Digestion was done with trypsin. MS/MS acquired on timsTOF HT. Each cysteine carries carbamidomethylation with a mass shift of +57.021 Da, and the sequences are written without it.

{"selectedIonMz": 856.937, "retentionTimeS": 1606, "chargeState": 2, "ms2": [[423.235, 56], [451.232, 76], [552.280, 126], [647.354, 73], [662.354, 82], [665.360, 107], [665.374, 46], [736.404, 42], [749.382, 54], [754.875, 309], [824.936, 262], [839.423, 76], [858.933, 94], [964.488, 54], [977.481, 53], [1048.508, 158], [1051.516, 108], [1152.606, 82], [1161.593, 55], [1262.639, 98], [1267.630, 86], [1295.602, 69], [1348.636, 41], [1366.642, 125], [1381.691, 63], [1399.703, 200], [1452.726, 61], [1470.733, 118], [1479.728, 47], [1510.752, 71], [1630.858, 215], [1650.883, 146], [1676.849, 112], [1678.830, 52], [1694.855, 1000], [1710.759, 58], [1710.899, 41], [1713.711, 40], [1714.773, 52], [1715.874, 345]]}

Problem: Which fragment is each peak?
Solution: y6 = 662.354, y7 = 749.382, y9 = 977.481, y10 = 1048.508, y11 = 1161.593, y12 = 1262.639, y13 = 1399.703, y14 = 1470.733, b4 = 451.232, b5 = 552.280, b6 = 665.360, b7 = 736.404, b9 = 964.488, b10 = 1051.516, b12 = 1295.602, b13 = 1366.642, b14 = 1479.728, y13-H2O = 1381.691, y14-H2O = 1452.726, b6-H2O = 647.354, b13-H2O = 1348.636, a4 = 423.235, parent-CH4SO++ = 824.936

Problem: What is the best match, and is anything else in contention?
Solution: ELAHTIANNSPM[+15.9949]AISK
ID confidence: high, 99%

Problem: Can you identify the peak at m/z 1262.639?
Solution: m/z 1262.639 represents y12, namely the last 12 residues (TIANNSPMAISK), charge 1+.

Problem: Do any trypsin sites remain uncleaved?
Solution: No site was missed.

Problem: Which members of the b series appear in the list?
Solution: b4, b5, b6, b7, b9, b10, b12, b13 and b14.

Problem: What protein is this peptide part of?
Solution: Enoyl-CoA hydratase (D1632_00905, A0A3M7LGB2), residues 195 to 210; number of other genes with the same peptide: 1.